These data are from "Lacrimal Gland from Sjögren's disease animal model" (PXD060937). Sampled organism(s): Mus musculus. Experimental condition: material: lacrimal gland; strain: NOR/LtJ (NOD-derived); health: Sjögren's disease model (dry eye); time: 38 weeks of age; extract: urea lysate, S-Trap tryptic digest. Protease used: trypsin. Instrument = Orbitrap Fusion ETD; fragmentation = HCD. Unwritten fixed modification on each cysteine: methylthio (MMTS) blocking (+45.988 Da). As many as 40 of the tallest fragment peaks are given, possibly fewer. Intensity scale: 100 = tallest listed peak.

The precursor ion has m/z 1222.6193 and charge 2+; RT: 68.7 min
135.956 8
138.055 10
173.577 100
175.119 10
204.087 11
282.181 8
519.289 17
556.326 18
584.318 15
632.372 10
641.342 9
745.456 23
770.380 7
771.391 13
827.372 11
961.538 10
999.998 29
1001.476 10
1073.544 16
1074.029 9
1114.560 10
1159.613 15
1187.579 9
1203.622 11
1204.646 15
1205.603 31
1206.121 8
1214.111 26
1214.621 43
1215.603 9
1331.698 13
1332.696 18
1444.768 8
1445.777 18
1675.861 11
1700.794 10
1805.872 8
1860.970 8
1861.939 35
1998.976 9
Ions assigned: 175.119 is y1 +R, 519.289 is y5, 632.372 is y6 +L, 745.456 is y7 +L, 961.538 is y9 +TD, 1203.622 is y11 +NQ, 1331.698 is y12 +Q, 1444.768 is y13 +I, 584.318 is b5, 641.342 is b6 +G, 770.380 is b7 +E, 282.181 is b3-H2O, 556.326 is a5, 1214.111 is precursor-NH3++, 1214.621 is precursor-NH3++ M+1, 1332.696 is y12 M+1
Hits: {"LSVFHGETEIQNQTDLLSLSGR": 0.99}
Modifications: none
Formula: C105H170N30O37
Cleavages seen: 11 of 21
From protein: Isoleucine--tRNA ligase, cytoplasmic (Iars1, Q8BU30)
Location: 1129-1150
Order not fixed by the main ion series: L1-H5, T8-E9, N12-Q13, T14-D15, S18-G21